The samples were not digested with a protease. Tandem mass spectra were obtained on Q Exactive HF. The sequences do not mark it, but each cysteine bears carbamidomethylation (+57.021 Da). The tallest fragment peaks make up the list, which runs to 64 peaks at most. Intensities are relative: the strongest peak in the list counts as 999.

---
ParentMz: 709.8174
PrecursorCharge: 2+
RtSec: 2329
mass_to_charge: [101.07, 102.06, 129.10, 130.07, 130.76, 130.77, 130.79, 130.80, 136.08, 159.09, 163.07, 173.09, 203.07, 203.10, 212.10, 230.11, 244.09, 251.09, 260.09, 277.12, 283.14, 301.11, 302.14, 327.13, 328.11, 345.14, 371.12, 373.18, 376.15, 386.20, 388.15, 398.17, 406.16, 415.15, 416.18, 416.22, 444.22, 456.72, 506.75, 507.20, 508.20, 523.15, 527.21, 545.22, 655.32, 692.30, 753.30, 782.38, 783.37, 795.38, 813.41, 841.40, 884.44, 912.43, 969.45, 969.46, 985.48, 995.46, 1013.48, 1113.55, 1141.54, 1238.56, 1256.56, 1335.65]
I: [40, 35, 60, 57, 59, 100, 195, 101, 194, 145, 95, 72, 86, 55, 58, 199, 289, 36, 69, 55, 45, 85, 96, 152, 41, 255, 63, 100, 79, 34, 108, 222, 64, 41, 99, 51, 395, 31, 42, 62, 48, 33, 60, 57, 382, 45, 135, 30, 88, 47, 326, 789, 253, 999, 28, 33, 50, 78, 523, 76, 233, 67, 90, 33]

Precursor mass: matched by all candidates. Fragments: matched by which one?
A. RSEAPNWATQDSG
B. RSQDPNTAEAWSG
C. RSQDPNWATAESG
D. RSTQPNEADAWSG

Candidate A. Matched fragment ions of the b and y series: 12 for A, 2 for B, 2 for C and 3 for D.

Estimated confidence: 99%
Peak annotations: 163.07 is y2 +SG | 406.16 is y4 +QD | 507.20 is y5 +T | 373.18 is b3 +RSE | 444.22 is b4 +A | 655.32 is b6 +PN | 841.40 is b7 +W | 912.43 is b8 +A | 456.72 is b8(2+) | 1013.48 is b9 +T | 1141.54 is b10 +Q | 1256.56 is b11 +D | 260.09 is y3-H2O | 388.15 is y4-H2O | 995.46 is b9-H2O | 1238.56 is b11-H2O | 416.22 is a4 | 813.41 is a7 | 884.44 is a8 | 1113.55 is a10 | 173.09 is int AT | 203.07 is int DS | 212.10 is int PN | 230.11 is int TQ | 244.09 is int QD | 283.14 is int APN | 327.13 is int TQD-H2O | 345.14 is int TQD | 416.18 is int ATQD | 101.07 is imm. Q | 102.06 is imm. E | 159.09 is imm. W